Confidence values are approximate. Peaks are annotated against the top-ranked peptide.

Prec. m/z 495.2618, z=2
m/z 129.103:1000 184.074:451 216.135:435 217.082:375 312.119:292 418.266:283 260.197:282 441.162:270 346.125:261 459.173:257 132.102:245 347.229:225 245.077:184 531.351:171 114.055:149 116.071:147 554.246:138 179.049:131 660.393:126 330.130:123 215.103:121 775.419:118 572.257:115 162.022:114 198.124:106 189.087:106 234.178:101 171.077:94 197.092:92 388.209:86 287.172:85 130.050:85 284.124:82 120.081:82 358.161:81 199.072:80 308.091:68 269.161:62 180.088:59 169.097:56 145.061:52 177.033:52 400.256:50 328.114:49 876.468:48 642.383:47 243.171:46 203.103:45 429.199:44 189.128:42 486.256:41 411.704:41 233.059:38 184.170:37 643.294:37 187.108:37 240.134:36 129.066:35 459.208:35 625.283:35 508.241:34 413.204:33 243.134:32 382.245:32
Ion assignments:
- y1, 132.10
- y2, 260.20
- y3, 347.23
- y4, 418.27
- y5, 531.35
- y6, 660.39
- y7, 775.42
- y8, 876.47
- b1, 114.06
- b2, 215.10
- b3, 330.13
- b4, 459.17
- b5, 572.26
- b6, 643.29
- y2-NH3, 243.17
- y4-H2O, 400.26
- y6-H2O, 642.38
- b2-H2O, 197.09
- b3-H2O, 312.12
- b4-H2O, 441.16
- b5-H2O, 554.25
- b6-H2O, 625.28
- a2, 187.11
- prec-H2O++, 486.26
- internal-TD-CO, 189.09
- internal-SK-H2O, 198.12
- internal-TD-H2O, 199.07
- internal-SK, 216.14
- internal-TD, 217.08
- internal-EL, 243.13
- internal-DE, 245.08
- internal-ASK-H2O, 269.16
- internal-ASK, 287.17
- internal-TDE-H2O, 328.11
- internal-TDE, 346.13
- internal-DEL, 358.16
- internal-DELA, 429.20
- internal-TDEL, 459.21
Match: (ac)-ATDELASKL (high, 99%)
Mods: acetylation on the N-terminus
Formula: C42H72N10O17
Calculated mass: 988.5077 Da
Matched intensity: 64%
Bonds covered: 8 of 8
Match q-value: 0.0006
Protein: EF-hand domain-containing protein D2 (Efhd2, Q9D8Y0)
Protein positions: 2-10
Protein's organism: Mus musculus
Neutral mass: 988.509 Da
Residues the ladder does not order: none

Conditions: The sample was prepared from Mus musculus. Measurement was carried out with no protease digestion. For these spectra the fragmentation method was HCD.